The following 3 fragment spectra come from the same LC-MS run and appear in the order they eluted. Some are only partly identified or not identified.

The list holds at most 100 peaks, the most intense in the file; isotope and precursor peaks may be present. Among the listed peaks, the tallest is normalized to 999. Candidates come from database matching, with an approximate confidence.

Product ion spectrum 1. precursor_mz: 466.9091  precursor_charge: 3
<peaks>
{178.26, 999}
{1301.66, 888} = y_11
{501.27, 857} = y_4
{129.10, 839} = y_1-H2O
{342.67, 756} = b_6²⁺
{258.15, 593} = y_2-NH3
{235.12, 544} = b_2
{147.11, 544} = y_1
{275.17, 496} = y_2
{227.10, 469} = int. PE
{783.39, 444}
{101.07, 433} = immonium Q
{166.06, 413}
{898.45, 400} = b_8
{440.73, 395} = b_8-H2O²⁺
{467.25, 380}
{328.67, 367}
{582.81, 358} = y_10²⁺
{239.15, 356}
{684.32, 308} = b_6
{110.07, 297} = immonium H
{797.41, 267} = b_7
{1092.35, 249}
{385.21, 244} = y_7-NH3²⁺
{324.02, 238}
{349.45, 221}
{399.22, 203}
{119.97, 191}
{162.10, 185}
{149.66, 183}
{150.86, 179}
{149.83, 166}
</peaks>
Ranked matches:
1. PHSH(cam)PALTPEQK | 0.70
2. another sequence or form | 0.30
Measured neutral mass: 1397.705 Da

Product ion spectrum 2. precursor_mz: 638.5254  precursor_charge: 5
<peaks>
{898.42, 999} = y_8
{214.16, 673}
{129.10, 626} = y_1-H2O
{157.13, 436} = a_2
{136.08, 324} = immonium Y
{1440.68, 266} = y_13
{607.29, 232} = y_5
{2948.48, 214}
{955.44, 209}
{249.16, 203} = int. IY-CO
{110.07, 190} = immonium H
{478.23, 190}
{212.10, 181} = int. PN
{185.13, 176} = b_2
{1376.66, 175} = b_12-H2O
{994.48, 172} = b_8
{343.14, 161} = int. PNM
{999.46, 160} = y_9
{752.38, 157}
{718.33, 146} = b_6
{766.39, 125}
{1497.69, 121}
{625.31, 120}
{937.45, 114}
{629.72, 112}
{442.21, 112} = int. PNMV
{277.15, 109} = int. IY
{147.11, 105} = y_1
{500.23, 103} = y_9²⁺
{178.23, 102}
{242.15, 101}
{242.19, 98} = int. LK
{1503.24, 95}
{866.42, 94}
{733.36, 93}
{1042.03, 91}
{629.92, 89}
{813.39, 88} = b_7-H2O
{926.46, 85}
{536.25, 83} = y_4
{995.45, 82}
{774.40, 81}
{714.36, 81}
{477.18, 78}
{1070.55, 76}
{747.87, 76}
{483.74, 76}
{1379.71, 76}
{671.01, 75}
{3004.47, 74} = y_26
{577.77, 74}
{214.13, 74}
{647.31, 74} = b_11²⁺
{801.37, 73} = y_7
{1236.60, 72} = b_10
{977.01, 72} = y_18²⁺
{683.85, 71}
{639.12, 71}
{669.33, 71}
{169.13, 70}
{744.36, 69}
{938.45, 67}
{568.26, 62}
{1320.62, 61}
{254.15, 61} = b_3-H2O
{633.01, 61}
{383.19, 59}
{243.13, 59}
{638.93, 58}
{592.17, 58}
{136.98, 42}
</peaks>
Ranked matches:
1. ALSDH(cam)HIYLEGTLLKPNMVTPGHAC(cam)TQK | 0.15
2. ALSDHH(cam)IYLEGTLLKPNMVTPGHAC(cam)TQK | 0.15
3. ALSD(cam)HHIYLEGTLLKPNMVTPGHAC(cam)TQK | 0.05
4. another sequence or form | 0.65
Localization is not certain.
Measured neutral mass: 3187.591 Da

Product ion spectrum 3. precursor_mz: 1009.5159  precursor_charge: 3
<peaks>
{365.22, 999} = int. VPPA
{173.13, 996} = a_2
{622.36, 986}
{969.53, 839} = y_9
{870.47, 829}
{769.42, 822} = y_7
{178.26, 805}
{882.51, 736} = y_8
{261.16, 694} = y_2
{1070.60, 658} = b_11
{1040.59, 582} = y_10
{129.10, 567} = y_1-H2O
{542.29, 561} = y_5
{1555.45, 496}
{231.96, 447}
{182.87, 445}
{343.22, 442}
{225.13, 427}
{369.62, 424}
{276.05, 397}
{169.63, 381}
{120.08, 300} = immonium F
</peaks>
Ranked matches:
1. TVPPAVTGVTFLSGGQSEEEASINLN(-nh3)AINK | 0.35
2. another sequence or form | 0.65
Measured neutral mass: 3025.526 Da

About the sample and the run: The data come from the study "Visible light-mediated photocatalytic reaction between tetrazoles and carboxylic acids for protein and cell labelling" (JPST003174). Sample details: material: aldolase protein. Digestion of the proteins employed trypsin. Spectra were acquired by HCD fragmentation.